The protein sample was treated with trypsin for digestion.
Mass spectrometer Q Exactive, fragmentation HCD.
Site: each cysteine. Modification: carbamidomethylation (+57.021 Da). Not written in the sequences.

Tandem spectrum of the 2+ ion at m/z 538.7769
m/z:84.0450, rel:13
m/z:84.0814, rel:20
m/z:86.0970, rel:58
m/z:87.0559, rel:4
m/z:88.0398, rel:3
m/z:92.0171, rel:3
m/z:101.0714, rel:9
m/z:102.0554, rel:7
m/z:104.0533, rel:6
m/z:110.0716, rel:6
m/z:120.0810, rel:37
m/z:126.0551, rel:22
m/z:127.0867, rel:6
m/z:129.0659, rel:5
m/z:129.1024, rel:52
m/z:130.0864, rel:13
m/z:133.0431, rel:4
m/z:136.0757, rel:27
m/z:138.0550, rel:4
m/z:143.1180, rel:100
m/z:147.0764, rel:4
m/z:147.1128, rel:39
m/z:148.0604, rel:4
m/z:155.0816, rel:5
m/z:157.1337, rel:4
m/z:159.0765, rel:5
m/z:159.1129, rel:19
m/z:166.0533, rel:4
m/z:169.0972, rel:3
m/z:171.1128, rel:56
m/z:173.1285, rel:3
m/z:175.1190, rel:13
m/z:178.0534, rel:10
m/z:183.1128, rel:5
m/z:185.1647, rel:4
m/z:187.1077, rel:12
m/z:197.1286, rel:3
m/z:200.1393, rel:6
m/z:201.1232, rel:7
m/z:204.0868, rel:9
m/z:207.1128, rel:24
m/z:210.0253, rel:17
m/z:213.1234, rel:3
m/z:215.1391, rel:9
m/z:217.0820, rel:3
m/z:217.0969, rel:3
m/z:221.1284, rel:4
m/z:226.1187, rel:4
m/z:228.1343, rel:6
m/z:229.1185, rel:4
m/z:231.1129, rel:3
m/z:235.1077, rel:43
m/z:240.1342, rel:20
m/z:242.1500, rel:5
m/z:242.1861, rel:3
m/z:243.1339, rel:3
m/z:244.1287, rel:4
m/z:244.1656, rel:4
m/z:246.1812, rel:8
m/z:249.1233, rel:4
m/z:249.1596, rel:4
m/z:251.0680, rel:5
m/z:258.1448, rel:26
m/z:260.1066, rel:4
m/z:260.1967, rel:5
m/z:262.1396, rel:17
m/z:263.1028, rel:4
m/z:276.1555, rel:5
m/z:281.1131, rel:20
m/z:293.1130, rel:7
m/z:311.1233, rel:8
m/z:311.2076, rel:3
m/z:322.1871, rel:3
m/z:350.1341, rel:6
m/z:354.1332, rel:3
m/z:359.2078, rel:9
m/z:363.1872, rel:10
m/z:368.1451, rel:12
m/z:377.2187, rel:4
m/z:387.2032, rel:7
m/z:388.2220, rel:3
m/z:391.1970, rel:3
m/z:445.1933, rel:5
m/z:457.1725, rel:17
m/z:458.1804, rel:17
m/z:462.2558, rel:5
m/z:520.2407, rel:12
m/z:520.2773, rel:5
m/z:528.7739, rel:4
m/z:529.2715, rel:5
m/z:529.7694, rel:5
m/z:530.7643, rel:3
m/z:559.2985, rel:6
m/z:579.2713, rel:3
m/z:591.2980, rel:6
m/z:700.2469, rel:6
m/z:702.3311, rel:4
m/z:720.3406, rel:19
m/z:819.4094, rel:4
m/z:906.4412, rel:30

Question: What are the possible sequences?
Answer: AVSVEEVSEK (prob. 99%)

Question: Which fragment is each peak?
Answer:
ion	m/z
imm. E-H2O	84.0450
imm. K-NH3	84.0814
imm. E	102.0554
y1-H2O	129.1024
y1-NH3	130.0864
a2	143.1180
y1	147.1128
b2	171.1128
b3-H2O	240.1342
b3	258.1448
y2	276.1555
y3	363.1872
internal SVEE	445.1933
y4	462.2558
precursor-H2O^2+	529.7694
y5	591.2980
y6-H2O	702.3311
y6	720.3406
y7	819.4094
y8	906.4412